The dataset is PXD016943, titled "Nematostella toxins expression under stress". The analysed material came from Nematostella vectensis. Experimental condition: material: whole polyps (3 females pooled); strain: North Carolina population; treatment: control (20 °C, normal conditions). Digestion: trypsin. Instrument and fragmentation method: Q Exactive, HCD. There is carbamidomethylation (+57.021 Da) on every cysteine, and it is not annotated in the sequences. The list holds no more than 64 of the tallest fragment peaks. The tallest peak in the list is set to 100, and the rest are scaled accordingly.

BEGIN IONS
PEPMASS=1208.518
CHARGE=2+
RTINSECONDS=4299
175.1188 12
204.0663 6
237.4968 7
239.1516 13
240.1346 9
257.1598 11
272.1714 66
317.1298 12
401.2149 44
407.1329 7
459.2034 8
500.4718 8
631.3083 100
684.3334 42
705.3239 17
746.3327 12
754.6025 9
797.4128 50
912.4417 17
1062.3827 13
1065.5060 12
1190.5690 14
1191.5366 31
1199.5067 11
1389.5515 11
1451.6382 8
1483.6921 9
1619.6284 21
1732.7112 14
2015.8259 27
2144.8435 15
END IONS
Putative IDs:
1. MKCECSHEDVLDDLPADEPR, strong
Matched intensity: 55%
Bond coverage: 9 of 19
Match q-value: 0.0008
Species: Nematostella vectensis
Neutral mass: 2415.021 Da
Ions assigned:
y1 175.1188
y2 272.1714
y3 401.2149
y6 684.3334
y7 797.4128
y8 912.4417
b8 1062.3827
prec-H2O²⁺ 1199.5067
b11 1389.5515
y13 1483.6921
b13 1619.6284
b14 1732.7112
b17 2015.8259
b18 2144.8435